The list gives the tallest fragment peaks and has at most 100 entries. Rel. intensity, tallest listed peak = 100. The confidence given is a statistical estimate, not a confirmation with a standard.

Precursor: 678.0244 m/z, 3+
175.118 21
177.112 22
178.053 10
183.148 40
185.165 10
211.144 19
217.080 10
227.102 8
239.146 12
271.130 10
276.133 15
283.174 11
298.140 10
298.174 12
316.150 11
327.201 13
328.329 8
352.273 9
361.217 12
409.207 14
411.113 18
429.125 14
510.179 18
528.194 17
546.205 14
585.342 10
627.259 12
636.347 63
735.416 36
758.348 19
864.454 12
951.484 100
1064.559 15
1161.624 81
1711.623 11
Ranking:
1) EDDSVVLIPLSEVFQVSR [99%]
PTMs: none | Elemental formula: C90H146N22O31 | Precursor mass error: -0.5 ppm | Source protein: Ecto-ADP-ribosyltransferase 3 (Art3, Q8R2G4) | Protein positions: 217-234 | Protein's organism: Mus musculus | Precursor neutral mass: 2031.051 Da | Residues the ladder does not order: E1-V5, V6-L7, F14-Q15, V16-S17
Labelled peaks: y8 (951.48), y10 (1161.62), y5 (636.35), int IP-28 (183.15), y6 (735.42), y1 (175.12), int IP (211.14), b7 (758.35), b5-18 (528.19), y9 (1064.56), int FQ (276.13), b5 (546.21), b4-18 (429.13), b6-18 (627.26), y3 (361.22), y7 (864.45), int PLS (298.17), int SEV (316.15), a2 (217.08), int SEV-18 (298.14)

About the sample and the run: Species sampled: Mus musculus. Recorded for this sample: strain: C57BL/6J; material: testis; time: 8 weeks of age; extract: calmodulin immunoprecipitation eluate. Cleaved with trypsin. The instrument used was Q Exactive HF. Processing: isotope clusters collapsed and converted to charge 1; other peaks left as measured.